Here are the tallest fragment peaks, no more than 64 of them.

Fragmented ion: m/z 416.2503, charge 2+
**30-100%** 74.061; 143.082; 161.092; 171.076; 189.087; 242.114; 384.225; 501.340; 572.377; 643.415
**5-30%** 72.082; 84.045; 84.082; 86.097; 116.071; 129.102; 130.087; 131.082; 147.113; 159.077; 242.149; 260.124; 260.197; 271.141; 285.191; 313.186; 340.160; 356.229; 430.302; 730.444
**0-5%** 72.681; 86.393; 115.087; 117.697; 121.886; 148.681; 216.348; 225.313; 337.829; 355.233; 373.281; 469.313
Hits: {"TSAAAGLLK": "very strong"}
PTMs: none | Elemental formula: C36H66N10O12 | Theoretical neutral mass: 830.4862 Da | Mass error: -0.1 ppm | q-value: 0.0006 | Measured neutral mass: 830.486 Da | Order not fixed by the main ion series: none
Peaks accounted for:
  74.061 a_1
  84.082 K-NH3 immonium
  86.097 L/I immonium
  115.087 int AA-CO
  129.102 y_1-H2O
  130.087 y_1-NH3
  131.082 int SA-CO
  143.082 int AA
  147.113 y_1
  159.077 int SA
  161.092 a_2
  171.076 b_2-H2O
  189.087 b_2
  242.114 b_3-H2O
  242.149 int AGL
  260.124 b_3
  260.197 y_2
  271.141 int AAAG
  313.186 int AAGL
  355.233 int AGLL
  373.281 y_3
  430.302 y_4
  501.340 y_5
  572.377 y_6
  643.415 y_7
  730.444 y_8

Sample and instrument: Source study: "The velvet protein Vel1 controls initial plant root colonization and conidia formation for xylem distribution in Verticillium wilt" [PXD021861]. Sample organism: Verticillium dahliae JR2. Recorded for this sample: strain: JR2; material: mycelium; medium: potato dextrose medium; time: 72 h growth; extract: GFP-Trap affinity pull-down. Digestion was done with trypsin. The data come from Q Exactive HF. Fragment m/z values are singly charged equivalents where a charge could be assigned, and as recorded otherwise.